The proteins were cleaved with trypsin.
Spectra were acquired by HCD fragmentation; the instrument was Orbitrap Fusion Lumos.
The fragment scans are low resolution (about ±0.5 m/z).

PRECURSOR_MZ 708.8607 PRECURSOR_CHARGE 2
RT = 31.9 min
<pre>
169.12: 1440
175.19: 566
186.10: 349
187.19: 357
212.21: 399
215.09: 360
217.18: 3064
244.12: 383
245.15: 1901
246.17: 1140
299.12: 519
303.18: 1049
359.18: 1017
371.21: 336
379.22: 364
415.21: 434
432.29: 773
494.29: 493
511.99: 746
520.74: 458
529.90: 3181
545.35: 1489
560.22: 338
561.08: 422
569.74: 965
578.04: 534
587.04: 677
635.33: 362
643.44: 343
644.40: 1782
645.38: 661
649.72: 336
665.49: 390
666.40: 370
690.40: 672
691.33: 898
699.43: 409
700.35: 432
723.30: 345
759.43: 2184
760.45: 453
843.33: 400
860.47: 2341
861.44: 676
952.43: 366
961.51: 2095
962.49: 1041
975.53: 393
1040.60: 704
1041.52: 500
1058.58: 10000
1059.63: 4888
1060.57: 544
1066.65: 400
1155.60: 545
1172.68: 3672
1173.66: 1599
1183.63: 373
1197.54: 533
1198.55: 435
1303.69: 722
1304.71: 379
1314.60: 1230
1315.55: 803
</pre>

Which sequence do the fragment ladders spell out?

The 2+ precursor ion, m/z 708.8607, has neutral mass 1415.707 Da.

Start at 19.018 (water plus a proton) and follow the y series from the C-terminus:
y1 175.19: +156.17 = R
y2 303.18: +127.99 = K/Q
y3 432.29: +129.11 = E
y4 545.35: +113.06 = L/I
y5 644.40: +99.05 = V
y6 759.43: +115.03 = D
y7 860.47: +101.04 = T
y8 961.51: +101.04 = T
y9 1058.58: +97.07 = P
y10 1172.68: +114.10 = N
y11 1303.69: +131.01 = M
How far from the last y ion to MH+? 113.02 = L/I

b ions, from the N-terminus, starting at a proton (1.007):
b2 245.15: +244.14 = a gap that fits D + E, or F + P, or L/I + M, or M(+15.99) + P (order open)
b3 359.18: +114.03 = N

The peptide matched here is IMNPTTDVLEQR; its mass is calculated as 1415.708 Da. Caveat: nothing in these steps tells L from I or K from Q.

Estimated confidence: 99%
Assignments: y_1 at 175.19, a_2 at 217.18, b_2 at 245.15, y_2 at 303.18, b_3 at 359.18, y_3-NH3 at 415.21, y_3 at 432.29, y_9++ at 529.90, y_4 at 545.35, y_5 at 644.40, y_5 13C at 645.38, y_6 at 759.43, y_6 13C at 760.45, y_7 at 860.47, y_7 13C at 861.44, y_8 at 961.51, y_8 13C at 962.49, y_9-H2O at 1040.60, y_9 at 1058.58, y_9 13C at 1059.63, y_10-NH3 at 1155.60, y_10 at 1172.68, y_10 13C at 1173.66, y_11 at 1303.69, y_11 13C at 1304.71